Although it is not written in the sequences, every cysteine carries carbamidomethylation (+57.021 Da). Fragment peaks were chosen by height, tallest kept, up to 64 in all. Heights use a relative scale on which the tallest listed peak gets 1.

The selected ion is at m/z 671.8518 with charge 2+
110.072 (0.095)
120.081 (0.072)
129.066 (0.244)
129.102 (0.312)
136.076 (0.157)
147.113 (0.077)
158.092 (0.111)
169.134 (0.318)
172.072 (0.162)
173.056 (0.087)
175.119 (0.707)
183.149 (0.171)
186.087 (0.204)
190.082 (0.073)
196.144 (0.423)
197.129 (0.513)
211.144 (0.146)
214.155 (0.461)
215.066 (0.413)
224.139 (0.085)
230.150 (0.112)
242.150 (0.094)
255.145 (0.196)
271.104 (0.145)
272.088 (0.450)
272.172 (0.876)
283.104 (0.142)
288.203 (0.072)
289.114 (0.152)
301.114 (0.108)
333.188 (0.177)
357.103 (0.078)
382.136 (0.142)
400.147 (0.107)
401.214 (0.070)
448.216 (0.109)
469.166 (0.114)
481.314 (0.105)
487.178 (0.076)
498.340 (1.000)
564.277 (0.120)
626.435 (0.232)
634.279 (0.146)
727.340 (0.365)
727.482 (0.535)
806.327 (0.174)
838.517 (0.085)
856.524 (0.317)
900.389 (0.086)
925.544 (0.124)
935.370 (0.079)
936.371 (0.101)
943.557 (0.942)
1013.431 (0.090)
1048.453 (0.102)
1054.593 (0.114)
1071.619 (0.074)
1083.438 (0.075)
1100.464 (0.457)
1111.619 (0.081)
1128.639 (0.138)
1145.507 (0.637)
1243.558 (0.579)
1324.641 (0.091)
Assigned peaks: 175.119: y1+ +R | 288.203: y2+ +L | 498.340: y4+ +PL | 626.435: y5+ +K | 727.482: y6+ +T | 856.524: y7+ +E | 943.557: y8+ +S | 1071.619: y9+ +Q | 1128.639: y10+ +G | 215.066: b2+ +(ac)-GD | 272.088: b3+ +G | 400.147: b4+ +Q | 487.178: b5+ +S | 158.092: y1-NH3+ | 481.314: y4-NH3+ | 838.517: y7-H2O+ | 925.544: y8-H2O+ | 1054.593: y9-NH3+ | 1111.619: y10-NH3+ | 382.136: b4-H2O+ | 469.166: b5-H2O+ | 301.114: internal DGQ
Ranked matches:
1. (ac)-GDGQSETKPLLR - near certain, 99%
Modifications: acetylation on the N-terminus | Molecular formula: C56H95N17O21 | Calculated mass: 1341.6888 Da | Error: +0.2 ppm | Cleavages seen: 9 of 11 | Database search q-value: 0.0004 | Protein match: Phosphatidylinositol-4,5-bisphosphate 4-phosphatase (LOC118281742, A0A2H1VUJ5) | Position in protein: 2-13 | Taxon: Spodoptera frugiperda | Stretches of unproven order: G1-D2, P9-L10

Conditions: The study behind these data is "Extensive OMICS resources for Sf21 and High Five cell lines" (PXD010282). The study covers Spodoptera frugiperda and Trichoplusia ni. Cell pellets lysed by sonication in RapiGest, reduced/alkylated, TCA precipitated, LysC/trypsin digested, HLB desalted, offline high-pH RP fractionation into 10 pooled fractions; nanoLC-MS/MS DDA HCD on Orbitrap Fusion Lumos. The sample: strain: Sf21; material: cells; extract: tryptic peptides, high pH reversed-phase prefractionated; method: MaxQuant Andromeda peak list, HCD FTMS. Digestion enzyme: trypsin. The software merged each recognised isotope cluster into one peak at charge 1.